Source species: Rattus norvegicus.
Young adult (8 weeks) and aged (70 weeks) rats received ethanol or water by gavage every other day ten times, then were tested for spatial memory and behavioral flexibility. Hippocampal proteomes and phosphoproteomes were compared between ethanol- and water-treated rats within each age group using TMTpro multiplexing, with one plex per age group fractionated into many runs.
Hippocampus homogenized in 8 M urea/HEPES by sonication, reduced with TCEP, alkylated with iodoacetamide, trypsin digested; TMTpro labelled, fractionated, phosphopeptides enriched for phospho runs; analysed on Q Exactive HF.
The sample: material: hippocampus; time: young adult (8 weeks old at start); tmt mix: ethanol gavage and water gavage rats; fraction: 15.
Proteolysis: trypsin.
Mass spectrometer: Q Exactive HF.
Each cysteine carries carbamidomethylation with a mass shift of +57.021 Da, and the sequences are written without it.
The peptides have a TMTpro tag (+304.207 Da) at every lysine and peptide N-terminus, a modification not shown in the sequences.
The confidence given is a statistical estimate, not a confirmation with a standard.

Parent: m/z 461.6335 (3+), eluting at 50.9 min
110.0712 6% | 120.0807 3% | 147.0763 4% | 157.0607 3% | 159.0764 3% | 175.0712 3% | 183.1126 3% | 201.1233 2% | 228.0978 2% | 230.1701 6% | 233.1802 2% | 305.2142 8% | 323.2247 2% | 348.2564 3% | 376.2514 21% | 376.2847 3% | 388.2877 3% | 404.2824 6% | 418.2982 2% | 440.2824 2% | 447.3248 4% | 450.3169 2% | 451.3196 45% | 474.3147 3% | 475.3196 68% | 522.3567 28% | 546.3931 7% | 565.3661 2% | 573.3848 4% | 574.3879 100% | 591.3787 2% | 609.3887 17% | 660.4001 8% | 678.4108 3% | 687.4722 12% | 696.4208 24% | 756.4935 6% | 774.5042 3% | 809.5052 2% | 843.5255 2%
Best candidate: AVVISSAK
Match probability: 99%
Mods: only the fixed ones
Chemical formula: C50[13C]14H113N11[15N]4O17
Monoisotopic mass: 1381.8790 Da
Precursor error: -0.2 ppm
Backbone bonds with an ion: 7 of 7
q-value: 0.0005
Order not shown by the fragments: none
Identified fragments: 147.0763 is internal SS-CO | 157.0607 is internal SS-H2O | 159.0764 is internal SA | 175.0712 is internal SS | 183.1126 is internal IS-H2O | 201.1233 is internal IS | 305.2142 is whole tag | 348.2564 is a1 | 376.2514 is b1 | 447.3248 is a2 | 451.3196 is y1 | 475.3196 is b2 | 522.3567 is y2 | 546.3931 is a3 | 574.3879 is b3 | 591.3787 is y3-H2O | 609.3887 is y3 | 678.4108 is y4-H2O | 687.4722 is b4 | 696.4208 is y4 | 756.4935 is b5-H2O | 774.5042 is b5 | 809.5052 is y5 | 843.5255 is b6-H2O